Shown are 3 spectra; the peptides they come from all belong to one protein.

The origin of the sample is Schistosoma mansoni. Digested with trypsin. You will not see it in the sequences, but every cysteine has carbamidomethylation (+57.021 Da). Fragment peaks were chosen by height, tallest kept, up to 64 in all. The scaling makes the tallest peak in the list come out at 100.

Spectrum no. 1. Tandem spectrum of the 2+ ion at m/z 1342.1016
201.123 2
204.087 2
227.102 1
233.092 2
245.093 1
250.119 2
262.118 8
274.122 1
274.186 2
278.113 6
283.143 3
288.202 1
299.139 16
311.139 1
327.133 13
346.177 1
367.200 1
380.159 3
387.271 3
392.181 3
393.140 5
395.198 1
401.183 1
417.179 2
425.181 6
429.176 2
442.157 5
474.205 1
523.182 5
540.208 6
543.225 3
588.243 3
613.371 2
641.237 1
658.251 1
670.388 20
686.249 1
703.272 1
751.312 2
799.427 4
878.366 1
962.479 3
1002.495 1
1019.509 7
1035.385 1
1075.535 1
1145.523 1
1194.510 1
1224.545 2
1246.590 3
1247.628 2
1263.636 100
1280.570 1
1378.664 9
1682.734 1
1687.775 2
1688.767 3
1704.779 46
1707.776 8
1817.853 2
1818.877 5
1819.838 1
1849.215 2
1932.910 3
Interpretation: YYFNYDIPNDDPFGYEGPEIVR (99%)
Peaks accounted for: 227.102 = internal PE, 250.119 = internal NY-CO, 262.118 = internal FN, 274.186 = y2, 278.113 = internal NY, 283.143 = internal YF-CO, 299.139 = a2, 311.139 = internal YF, 327.133 = b2, 387.271 = y3, 392.181 = internal YDI, 393.140 = internal NYD, 417.179 = internal DPFG, 425.181 = internal YFN, 442.157 = internal PNDD, 474.205 = b3, 540.208 = internal FNYD, 588.243 = b4, 613.371 = y5, 670.388 = y6, 751.312 = b5, 799.427 = y7, 962.479 = y8, 1002.495 = y9-NH3, 1019.509 = y9, 1246.590 = y11-NH3, 1263.636 = y11, 1378.664 = y12, 1687.775 = y15-NH3, 1688.767 = y15-NH3 iso1, 1704.779 = y15, 1817.853 = y16, 1932.910 = y17

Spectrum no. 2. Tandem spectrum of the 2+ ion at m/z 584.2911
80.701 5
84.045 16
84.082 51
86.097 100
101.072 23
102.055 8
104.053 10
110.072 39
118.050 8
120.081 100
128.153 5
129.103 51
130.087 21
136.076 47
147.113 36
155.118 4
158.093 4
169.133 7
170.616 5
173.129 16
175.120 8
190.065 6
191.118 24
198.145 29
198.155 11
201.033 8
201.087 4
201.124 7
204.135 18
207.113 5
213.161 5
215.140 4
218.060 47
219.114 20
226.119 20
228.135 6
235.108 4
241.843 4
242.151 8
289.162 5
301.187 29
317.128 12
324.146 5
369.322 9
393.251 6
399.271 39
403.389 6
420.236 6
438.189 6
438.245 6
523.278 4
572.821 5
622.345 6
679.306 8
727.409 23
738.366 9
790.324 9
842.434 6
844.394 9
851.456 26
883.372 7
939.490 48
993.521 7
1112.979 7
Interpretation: GCVINWHPGK (99%)
Peaks accounted for: 84.082 = imm K-NH3, 86.097 = imm L/I, 110.072 = imm H, 129.103 = y1-H2O, 130.087 = y1-NH3, 147.113 = y1, 190.065 = a2, 204.135 = y2, 218.060 = b2, 301.187 = y3, 317.128 = b3, 420.236 = y4-H2O, 438.189 = internal NWH, 438.245 = y4, 738.366 = y6, 851.456 = y7

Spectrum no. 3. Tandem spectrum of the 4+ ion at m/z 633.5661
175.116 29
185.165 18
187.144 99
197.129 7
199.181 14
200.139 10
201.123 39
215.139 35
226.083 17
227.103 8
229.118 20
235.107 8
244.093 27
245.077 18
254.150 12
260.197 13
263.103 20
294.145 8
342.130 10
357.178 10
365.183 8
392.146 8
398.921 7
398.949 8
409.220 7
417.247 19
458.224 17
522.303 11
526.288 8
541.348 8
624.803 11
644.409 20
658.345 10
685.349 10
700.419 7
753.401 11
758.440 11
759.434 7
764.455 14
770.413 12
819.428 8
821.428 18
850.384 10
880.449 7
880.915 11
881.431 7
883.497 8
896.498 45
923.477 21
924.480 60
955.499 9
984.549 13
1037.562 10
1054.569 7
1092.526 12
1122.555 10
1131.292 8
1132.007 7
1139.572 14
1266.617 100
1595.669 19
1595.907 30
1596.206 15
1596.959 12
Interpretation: TLENISLFDEMVQDHDRDILK (99%)
Peaks accounted for: 187.144 = y3^2, 197.129 = b2-H2O, 215.139 = b2, 260.197 = y2, 357.178 = internal LEN, 392.146 = internal FDE, 458.224 = b4, 644.409 = y5, 658.345 = b6, 685.349 = y11^2, 759.434 = y6, 880.915 = y14^2, 896.498 = y7, 1122.555 = y9-NH3, 1139.572 = y9

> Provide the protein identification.
Nucleosome assembly protein (A0A5K4F8R8).

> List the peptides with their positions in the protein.
TLENISLFDEMVQDHDRDILK (148-168), YYFNYDIPNDDPFGYEGPEIVR (206-227), GCVINWHPGK (230-239).

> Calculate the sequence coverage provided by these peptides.
The peptides include 53 of the 386 residues of the protein (14%).